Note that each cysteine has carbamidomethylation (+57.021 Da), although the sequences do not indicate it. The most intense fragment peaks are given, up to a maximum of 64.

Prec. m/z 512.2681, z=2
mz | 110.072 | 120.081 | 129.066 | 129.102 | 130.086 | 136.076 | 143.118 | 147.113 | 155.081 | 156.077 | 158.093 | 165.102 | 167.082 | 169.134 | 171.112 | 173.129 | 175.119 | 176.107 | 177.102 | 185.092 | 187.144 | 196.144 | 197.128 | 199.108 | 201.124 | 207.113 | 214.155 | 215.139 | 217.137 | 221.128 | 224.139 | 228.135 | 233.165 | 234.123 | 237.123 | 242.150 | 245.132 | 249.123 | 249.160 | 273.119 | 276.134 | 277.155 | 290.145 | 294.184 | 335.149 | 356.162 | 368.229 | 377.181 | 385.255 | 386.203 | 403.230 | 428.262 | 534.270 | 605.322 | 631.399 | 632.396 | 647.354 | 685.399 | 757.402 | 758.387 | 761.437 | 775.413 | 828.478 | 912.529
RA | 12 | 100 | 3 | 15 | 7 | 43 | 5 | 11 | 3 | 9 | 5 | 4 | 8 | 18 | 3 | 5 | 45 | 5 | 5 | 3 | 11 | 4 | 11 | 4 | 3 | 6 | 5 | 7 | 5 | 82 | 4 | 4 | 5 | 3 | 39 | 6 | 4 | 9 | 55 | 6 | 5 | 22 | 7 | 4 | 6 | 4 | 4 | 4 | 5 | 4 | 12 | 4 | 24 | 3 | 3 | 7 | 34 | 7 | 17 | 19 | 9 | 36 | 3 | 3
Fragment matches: 175.119 (y1 +R), 290.145 (y2 +D), 403.230 (y3 +L), 534.270 (y4 +M), 647.354 (y5 +L), 775.413 (y6 +Q), 249.123 (b2 +TF), 377.181 (b3 +Q), 158.093 (y1-NH3), 273.119 (y2-NH3), 386.203 (y3-NH3), 757.402 (y6-H2O), 758.387 (y6-NH3), 221.128 (a2), 214.155 (internal-QL-CO), 217.137 (internal-LM-CO), 242.150 (internal-QL), 245.132 (internal-LM), 276.134 (internal-FQ), 120.081 (F immonium)
Peptide candidates: {"TFQLMLDR": "very strong"}
PTMs: none
Elemental formula: C45H74N12O13S
Mass error: -0.2 ppm
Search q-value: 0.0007
Observed mass: 1022.522 Da

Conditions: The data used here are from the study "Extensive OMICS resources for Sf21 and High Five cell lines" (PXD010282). The study covers Spodoptera frugiperda and Trichoplusia ni. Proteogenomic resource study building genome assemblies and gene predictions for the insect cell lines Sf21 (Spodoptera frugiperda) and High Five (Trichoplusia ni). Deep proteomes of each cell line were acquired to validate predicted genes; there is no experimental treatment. Experimental condition: strain: Sf21; material: cells; extract: tryptic peptides, high pH reversed-phase prefractionated; method: MaxQuant Andromeda peak list, HCD FTMS. Proteins were digested with trypsin. Note that fragments of known charge are reported as if singly charged.